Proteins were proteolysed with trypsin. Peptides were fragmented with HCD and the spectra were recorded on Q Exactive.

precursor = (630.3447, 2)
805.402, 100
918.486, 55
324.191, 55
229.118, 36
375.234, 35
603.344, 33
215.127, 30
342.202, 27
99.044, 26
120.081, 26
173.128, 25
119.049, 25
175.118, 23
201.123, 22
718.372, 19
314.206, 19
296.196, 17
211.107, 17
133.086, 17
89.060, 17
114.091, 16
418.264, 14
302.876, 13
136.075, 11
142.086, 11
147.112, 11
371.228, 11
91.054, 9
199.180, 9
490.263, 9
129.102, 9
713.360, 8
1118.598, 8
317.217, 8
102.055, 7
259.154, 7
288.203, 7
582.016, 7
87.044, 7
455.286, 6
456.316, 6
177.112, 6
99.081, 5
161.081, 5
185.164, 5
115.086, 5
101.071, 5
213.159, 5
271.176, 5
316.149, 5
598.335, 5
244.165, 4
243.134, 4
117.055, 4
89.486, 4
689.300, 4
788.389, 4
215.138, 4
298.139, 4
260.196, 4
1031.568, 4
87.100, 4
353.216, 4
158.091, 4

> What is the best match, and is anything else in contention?
[+42.0106]-VSLISDLDSLR (99%)

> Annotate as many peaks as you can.
114.091 a1, 142.086 b1, 158.091 y1-17, 175.118 y1, 201.123 a2, 211.107 b2-18, 229.118 b2, 271.176 y2-17, 288.203 y2, 298.139 int(ISD-18), 314.206 a3, 316.149 int(ISD), 324.191 b3-18, 342.202 b3, 375.234 y3, 455.286 b4, 490.263 y4, 603.344 y5, 718.372 y6, 805.402 y7, 918.486 y8, 1031.568 y9, 1118.598 y10

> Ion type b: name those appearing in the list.
b1, b2, b3 and b4.

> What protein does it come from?
Isoform 2 of CUGBP Elav-like family member 2 (Celf2, Q9Z0H4-2), residues 2 to 12; number of other genes with the same peptide: 1.

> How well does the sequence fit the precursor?
The error is -1.6 ppm relative to the theoretical m/z of 630.3457.

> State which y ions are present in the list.
y1, y2, y3, y4, y5, y6, y7, y8, y9 and y10.